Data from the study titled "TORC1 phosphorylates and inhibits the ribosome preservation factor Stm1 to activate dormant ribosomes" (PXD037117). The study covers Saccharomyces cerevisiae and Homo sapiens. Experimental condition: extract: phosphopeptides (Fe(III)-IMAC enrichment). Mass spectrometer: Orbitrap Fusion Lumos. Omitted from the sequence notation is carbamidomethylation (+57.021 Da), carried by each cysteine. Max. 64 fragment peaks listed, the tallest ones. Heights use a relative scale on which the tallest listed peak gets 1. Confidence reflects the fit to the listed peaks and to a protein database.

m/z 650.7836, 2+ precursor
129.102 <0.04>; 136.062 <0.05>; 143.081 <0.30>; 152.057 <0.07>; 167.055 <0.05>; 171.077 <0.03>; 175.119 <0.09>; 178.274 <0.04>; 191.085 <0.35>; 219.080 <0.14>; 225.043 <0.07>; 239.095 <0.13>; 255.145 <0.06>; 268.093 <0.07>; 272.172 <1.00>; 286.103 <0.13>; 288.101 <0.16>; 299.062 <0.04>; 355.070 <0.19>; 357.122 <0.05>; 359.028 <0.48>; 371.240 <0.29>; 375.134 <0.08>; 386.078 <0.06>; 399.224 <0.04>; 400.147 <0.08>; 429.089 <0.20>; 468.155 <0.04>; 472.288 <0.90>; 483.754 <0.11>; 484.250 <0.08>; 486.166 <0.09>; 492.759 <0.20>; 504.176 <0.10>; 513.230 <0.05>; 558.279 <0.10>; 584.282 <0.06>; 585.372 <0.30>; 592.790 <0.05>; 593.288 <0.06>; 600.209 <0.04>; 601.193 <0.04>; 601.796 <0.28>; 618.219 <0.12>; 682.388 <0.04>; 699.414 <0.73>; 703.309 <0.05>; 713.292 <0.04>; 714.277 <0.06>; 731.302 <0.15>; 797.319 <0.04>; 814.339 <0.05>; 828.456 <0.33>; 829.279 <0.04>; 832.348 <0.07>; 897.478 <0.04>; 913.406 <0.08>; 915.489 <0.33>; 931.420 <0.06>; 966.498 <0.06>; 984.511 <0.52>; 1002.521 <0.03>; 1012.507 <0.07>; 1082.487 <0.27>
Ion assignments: 175.119 y1 +R, 272.172 y2 +P, 371.240 y3 +V, 472.288 y4 +T, 585.372 y5 +I, 699.414 y6 +N, 828.456 y7 +E, 915.489 y8 +S, 1082.487 y9 +S(ph), 219.080 b2 +SM, 386.078 b3 +S(ph), 829.279 b7, 255.145 y2-NH3, 682.388 y6-NH3, 897.478 y8-H2O, 984.511 y9-H3PO4, 492.759 y9-H3PO4++, 558.279 y10-H3PO4++, 288.101 b3-H3PO4, 375.134 b4-H3PO4, 504.176 b5-H3PO4, 618.219 b6-H3PO4, 731.302 b7-H3PO4, 832.348 b8-H3PO4, 931.420 b9-H3PO4, 191.085 a2, 601.796 p-H3PO4++
Best hit: SMS(ph)SENITVPR, 99%
Modifications: phosphorylation on S3
Theoretical neutral mass: 1299.5530 Da
Mass error: -0.3 ppm
Matched intensity: 68%
Cleavages seen: 9 of 10
Observed mass: 1299.553 Da
Stretches of unproven order: S1-M2